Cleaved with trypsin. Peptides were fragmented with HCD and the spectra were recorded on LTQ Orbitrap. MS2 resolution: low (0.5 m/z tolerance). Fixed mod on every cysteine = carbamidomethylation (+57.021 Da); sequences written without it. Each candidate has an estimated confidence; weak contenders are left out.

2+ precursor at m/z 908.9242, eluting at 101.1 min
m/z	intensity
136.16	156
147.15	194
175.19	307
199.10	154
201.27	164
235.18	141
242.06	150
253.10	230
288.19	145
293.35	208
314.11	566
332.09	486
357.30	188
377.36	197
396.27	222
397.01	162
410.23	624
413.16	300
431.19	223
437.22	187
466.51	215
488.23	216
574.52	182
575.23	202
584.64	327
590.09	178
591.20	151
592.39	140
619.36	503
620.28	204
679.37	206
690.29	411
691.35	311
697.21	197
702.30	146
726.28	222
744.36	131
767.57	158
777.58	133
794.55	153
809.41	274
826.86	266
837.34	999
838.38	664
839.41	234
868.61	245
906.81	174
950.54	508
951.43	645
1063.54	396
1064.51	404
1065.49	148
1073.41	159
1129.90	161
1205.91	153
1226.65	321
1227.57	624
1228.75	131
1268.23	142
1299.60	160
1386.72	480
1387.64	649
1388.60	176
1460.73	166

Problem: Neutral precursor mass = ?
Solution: The neutral mass is 1815.834 Da, from (m/z − 1.00728) × 2.

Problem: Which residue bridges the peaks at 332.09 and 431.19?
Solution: A gap of 99.10 fits valine (V), residue mass 99.07.

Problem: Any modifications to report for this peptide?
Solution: No, none.

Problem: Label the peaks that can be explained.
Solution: 147.15: y1, 377.36: y3, 619.36: y5, 690.29: y6, 837.34: y7, 950.54: y8, 1063.54: y9, 1226.65: y10, 1386.72: y11, 332.09: b3, 431.19: b4, 591.20: b5, 488.23: y4-NH3, 314.11: b3-H2O, 413.16: b4-H2O, 726.28: a6, 136.16: imm Y, 620.28: y5 iso1, 838.38: y7 iso1

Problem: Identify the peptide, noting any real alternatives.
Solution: DDTVCYLLFANQTEK
Confidence: secure

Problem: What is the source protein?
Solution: NADH-cytochrome b5 reductase (cyb5r3, Q6NYE6), residues 197 to 211.